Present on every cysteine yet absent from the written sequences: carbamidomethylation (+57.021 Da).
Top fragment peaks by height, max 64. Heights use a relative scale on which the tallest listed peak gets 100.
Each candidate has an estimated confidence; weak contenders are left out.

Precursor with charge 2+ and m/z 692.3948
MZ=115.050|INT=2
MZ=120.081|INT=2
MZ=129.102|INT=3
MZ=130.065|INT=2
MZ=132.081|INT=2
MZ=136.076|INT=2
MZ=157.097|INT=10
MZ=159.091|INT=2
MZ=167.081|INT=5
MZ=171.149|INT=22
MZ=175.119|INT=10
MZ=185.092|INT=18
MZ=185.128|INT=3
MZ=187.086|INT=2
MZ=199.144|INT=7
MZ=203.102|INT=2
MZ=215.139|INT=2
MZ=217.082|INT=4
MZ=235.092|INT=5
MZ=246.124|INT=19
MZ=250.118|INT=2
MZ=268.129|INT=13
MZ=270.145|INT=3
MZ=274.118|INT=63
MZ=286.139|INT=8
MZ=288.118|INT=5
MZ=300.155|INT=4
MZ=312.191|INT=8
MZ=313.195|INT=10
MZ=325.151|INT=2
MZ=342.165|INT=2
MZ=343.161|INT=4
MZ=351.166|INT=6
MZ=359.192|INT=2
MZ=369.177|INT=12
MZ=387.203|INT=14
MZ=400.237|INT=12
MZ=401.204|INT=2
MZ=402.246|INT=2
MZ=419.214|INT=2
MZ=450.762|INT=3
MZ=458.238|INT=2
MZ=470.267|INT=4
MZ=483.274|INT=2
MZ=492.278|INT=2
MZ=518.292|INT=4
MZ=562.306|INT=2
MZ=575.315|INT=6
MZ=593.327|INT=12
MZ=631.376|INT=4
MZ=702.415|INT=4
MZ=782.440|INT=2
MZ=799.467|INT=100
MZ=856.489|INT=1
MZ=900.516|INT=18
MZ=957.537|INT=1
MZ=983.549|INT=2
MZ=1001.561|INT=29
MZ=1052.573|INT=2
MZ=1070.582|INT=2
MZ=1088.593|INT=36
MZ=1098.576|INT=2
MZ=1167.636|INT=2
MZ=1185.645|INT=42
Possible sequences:
* VVPSTTPALTIER (99%)
Mods: none
Theoretical neutral mass: 1382.7769 Da
Explained intensity: 65%
Bond coverage: 9 of 12
Peak labels: [(157.10, "internal-PS-CO"), (167.08, "internal-PS-H2O"), (171.15, "a2"), (175.12, "y1"), (185.09, "internal-PS"), (185.13, "internal-AL"), (199.14, "b2"), (203.10, "internal-TT"), (215.14, "internal-LT"), (268.13, "internal-PST-H2O"), (270.15, "internal-TPA"), (286.14, "internal-PST"), (300.16, "internal-TTP"), (400.24, "y7(2+)"), (450.76, "y8(2+)"), (492.28, "y9-H2O(2+)"), (518.29, "y4"), (593.33, "y11(2+)"), (631.38, "y5"), (702.42, "y6"), (782.44, "y7-NH3"), (799.47, "y7"), (900.52, "y8"), (983.55, "y9-H2O"), (1001.56, "y9"), (1070.58, "y10-H2O"), (1088.59, "y10"), (1167.64, "y11-H2O"), (1185.65, "y11")]

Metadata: Sample organism: Homo sapiens. The sample: clinical group: histologically normal; time: adult; material: liver; extract: basic reversed-phase peptide fractionation; method: basic reversed-phase fractionation, LTQ Orbitrap Velos; fraction: 23. The technique used to fragment the peptides was HCD.